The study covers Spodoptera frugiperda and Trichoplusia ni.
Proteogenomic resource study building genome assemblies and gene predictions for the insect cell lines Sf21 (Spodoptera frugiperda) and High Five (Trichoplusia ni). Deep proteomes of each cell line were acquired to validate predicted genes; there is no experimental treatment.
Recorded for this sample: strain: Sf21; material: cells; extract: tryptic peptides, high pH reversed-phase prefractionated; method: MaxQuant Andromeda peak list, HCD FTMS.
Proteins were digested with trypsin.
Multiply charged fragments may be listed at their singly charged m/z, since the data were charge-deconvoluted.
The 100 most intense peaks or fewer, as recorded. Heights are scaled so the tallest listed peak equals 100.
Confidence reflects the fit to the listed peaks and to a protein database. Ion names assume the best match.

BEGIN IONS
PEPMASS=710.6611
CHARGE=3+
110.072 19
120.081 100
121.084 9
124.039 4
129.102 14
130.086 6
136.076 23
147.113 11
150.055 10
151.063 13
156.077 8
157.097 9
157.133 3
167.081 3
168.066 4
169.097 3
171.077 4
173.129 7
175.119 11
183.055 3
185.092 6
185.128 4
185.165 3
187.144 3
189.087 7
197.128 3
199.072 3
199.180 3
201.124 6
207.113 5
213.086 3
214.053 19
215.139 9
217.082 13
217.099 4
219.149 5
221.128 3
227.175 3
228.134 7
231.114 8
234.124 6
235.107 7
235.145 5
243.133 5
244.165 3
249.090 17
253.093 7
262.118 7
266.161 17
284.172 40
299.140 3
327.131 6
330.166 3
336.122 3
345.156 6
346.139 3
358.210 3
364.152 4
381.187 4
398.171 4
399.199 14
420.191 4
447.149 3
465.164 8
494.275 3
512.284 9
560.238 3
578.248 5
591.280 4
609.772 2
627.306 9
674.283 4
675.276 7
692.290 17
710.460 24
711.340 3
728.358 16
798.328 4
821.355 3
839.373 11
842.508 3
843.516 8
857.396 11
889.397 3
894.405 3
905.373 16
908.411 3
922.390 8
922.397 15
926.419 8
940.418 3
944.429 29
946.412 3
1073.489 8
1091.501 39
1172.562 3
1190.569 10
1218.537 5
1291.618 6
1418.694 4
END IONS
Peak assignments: y1 147.113, y2 284.172, y3 399.199, y4 512.284, y5 627.306, y6 728.358, y7 857.396, y8 944.429, y9 1091.501, y10 1190.569, y11 1291.618, b2 249.090, b3 336.122, b4 465.164, b5 578.248, b6 692.290, y1-H2O 129.102, y1-NH3 130.086, y2-H2O 266.161, y3-H2O 381.187, y4-H2O 494.275, y8-H2O 926.419, y9-H2O 1073.489, y10-H2O 1172.562, b2-CH4SO 185.092, b4-H2O 447.149, b5-H2O 560.238, b6-H2O 674.283, b7-H2O 821.355, b8-H2O 922.397, int(TV-CO) 173.129, int(SE-CO) 189.087, int(SE-H2O) 199.072, int(TV) 201.124, int(FS-CO) 207.113, int(EL-CO) 215.139, int(SE) 217.082, int(FS-H2O) 217.099, int(LN) 228.134, int(NF-CO) 234.124, int(FS) 235.107, int(EL) 243.133, int(DH) 253.093, int(NF) 262.118, int(SEL) 330.166, int(FSE-H2O) 346.139, int(FSE) 364.152, imm. H 110.072, imm. F 120.081, imm. F iso1 121.084
Leading candidate: TM[Oxidation]SELNFTVFSETDIDHK
Confidence: confident
Modified residues: oxidation on M2 | Elemental formula: C92H140N22O34S | Calculated mass: 2128.9623 Da | Cleavages seen: 16 of 17 | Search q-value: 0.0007 | Measured neutral mass: 2128.961 Da | Stretches of unproven order: T1-M2